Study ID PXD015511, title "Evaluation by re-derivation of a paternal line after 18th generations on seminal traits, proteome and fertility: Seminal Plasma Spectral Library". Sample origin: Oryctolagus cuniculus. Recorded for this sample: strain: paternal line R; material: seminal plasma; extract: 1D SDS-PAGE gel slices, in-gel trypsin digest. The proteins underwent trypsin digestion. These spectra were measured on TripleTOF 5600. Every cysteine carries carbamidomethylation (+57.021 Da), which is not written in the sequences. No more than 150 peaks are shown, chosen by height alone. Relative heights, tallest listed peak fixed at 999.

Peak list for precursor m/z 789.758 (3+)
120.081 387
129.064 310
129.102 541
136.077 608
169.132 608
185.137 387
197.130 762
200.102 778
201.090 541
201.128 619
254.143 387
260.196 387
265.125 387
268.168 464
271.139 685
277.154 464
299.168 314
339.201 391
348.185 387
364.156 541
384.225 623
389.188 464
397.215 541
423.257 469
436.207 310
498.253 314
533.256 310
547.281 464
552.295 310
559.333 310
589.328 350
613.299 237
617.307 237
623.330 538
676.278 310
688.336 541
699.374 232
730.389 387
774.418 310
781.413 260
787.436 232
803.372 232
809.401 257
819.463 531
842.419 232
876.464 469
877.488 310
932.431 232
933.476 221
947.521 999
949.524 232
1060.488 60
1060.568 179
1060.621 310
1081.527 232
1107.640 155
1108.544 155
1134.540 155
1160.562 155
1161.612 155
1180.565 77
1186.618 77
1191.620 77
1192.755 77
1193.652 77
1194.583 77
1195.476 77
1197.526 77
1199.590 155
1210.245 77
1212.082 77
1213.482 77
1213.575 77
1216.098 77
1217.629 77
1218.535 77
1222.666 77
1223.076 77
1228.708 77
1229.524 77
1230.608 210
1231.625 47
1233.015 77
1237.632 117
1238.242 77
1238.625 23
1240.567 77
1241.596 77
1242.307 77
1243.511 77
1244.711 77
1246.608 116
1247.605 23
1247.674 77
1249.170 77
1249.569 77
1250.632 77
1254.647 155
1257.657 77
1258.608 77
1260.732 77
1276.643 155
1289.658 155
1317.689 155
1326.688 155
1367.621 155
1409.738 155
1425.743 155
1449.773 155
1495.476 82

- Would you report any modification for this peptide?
  No, nothing to report.

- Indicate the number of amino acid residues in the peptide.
  23 residues.

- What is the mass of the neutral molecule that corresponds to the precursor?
  A neutral mass of 2366.252 Da follows from (m/z − 1.00728) × 3.

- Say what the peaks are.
  120.081 (imm. F); 129.064 (b_2); 129.102 (y_1-H2O); 136.077 (imm. Y); 200.102 (b_3); 260.196 (y_2); 271.139 (b_4); 299.168 (internal VQA); 339.201 (internal LAGP); 384.225 (b_5); 423.257 (y_3); 547.281 (b_6); 552.295 (y_4); 623.330 (y_5); 774.418 (b_8); 819.463 (y_7); 876.464 (y_8); 947.521 (y_9); 1060.621 (y_10); 1194.583 (b_12); 1260.732 (y_12); 1289.658 (b_13-H2O)

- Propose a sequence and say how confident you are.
  AGAALYVQAFDSLLAGPVAEYLK
Confidence in the match: 99%
Close rivals: none close